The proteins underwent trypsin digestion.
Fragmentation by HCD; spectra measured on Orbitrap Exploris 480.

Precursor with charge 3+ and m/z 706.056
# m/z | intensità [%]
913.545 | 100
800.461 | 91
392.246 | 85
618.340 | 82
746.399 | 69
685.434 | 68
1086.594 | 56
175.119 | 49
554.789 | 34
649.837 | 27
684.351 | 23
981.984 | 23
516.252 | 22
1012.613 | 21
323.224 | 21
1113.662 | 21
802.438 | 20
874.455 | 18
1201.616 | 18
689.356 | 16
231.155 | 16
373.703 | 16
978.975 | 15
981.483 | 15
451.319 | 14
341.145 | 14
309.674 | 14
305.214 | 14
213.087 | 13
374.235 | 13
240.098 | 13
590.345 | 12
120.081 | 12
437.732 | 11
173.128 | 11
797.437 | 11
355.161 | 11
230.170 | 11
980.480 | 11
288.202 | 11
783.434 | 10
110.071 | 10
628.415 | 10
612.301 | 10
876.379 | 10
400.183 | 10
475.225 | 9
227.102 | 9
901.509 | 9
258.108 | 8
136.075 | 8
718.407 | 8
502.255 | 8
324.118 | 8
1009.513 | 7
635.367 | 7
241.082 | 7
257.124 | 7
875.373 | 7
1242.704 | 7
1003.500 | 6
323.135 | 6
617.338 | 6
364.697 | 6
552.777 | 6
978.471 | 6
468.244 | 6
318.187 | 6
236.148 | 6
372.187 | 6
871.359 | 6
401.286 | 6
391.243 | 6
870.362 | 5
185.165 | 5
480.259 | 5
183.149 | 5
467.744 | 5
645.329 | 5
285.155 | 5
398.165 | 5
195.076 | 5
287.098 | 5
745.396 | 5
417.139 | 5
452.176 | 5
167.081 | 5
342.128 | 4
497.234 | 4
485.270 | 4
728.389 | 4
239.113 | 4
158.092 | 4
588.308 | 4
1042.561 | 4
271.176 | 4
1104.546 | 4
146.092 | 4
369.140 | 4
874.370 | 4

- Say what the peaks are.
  {"y1-NH3": 158.092, "y1": 175.119, "int. PE": 227.102, "int. EQ-H2O": 240.098, "int. QQ": 257.124, "int. EQ": 258.108, "y2-NH3": 271.176, "int. GNL": 285.155, "int. DGN": 287.098, "y2": 288.202, "tag ion": 305.214, "int. PEQ": 355.161, "b1": 392.246, "int. LDGN": 400.183, "y3": 401.286, "a3": 590.345, "b3": 618.340, "y5": 628.415, "y6": 685.434, "a4": 718.407, "b4-H2O": 728.389, "b4": 746.399, "y7-NH3": 783.434, "y7": 800.461, "b5": 874.455, "y8": 913.545, "b6": 1003.500, "y9": 1012.613, "b7": 1104.546, "y10": 1113.662, "y11": 1242.704}

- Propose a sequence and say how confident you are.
  (+304.21)-SPEQQETVLDGNLIIR
Confidence in the match: 99%